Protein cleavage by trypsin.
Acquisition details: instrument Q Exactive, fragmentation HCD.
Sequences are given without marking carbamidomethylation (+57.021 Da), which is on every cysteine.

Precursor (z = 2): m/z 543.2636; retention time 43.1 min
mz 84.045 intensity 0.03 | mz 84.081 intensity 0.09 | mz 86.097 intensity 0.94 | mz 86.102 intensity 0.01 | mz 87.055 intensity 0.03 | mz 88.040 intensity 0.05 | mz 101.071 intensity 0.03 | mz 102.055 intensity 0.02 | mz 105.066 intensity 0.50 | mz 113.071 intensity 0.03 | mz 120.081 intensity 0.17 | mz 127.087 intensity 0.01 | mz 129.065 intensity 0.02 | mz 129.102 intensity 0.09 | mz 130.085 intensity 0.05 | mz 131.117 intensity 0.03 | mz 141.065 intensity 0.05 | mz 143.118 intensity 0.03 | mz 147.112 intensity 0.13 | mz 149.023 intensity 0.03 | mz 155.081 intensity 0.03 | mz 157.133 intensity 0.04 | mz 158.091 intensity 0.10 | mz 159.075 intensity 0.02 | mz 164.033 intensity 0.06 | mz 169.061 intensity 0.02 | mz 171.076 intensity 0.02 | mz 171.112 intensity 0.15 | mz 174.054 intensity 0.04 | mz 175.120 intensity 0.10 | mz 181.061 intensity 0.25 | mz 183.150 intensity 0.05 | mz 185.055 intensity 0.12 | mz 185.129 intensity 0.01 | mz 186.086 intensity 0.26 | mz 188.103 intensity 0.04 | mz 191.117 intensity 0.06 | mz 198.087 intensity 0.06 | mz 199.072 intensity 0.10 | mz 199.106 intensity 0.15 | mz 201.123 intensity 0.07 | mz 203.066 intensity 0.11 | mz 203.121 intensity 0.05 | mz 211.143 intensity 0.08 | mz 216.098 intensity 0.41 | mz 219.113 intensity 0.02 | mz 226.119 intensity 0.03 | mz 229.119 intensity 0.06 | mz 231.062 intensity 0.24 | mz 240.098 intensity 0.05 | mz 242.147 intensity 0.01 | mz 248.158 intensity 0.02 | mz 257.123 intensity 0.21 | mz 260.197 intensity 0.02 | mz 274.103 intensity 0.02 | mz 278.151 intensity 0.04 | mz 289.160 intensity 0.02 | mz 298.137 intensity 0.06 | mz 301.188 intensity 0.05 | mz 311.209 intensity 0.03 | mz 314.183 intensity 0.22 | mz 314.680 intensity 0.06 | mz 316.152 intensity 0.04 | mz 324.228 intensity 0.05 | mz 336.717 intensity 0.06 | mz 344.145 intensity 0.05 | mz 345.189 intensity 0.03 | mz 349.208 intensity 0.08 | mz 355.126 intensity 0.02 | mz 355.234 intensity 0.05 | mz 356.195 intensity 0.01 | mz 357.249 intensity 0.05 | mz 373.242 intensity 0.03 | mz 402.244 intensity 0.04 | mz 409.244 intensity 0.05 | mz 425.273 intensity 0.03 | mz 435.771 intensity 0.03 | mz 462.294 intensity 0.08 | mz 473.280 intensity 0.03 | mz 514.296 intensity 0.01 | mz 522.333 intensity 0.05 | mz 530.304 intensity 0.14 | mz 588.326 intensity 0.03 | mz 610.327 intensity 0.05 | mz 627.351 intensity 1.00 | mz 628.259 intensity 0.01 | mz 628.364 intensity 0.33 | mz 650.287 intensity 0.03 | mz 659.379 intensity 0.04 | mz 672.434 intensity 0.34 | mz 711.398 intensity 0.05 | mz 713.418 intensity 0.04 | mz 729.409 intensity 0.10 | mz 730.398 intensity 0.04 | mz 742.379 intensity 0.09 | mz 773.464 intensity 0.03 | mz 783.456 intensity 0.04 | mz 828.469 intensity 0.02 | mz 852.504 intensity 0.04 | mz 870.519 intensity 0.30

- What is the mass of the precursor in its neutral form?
  1084.513 Da [(m/z − 1.00728) × 2].

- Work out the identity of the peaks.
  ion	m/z
y1 +R	175.12
y2 +N	289.16
y3 +I	402.24
y4 +A	473.28
y5 +G	530.30
y6 +P	627.35
y6 2+	314.18
y7 +D	742.38
b2 +DD	231.06
b3 +I	344.15
y1-NH3	158.09
y6-NH3	610.33
a1	88.04
a2	203.07
a3	316.15
int PGA	226.12
int GAI	242.15
L/I immonium	86.10
N immonium	87.06

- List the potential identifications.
  DDIDPGAINR
Probability correct: 99%

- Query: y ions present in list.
  y1, y2, y3, y4, y5, y6 and y7.

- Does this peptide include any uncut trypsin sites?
  None.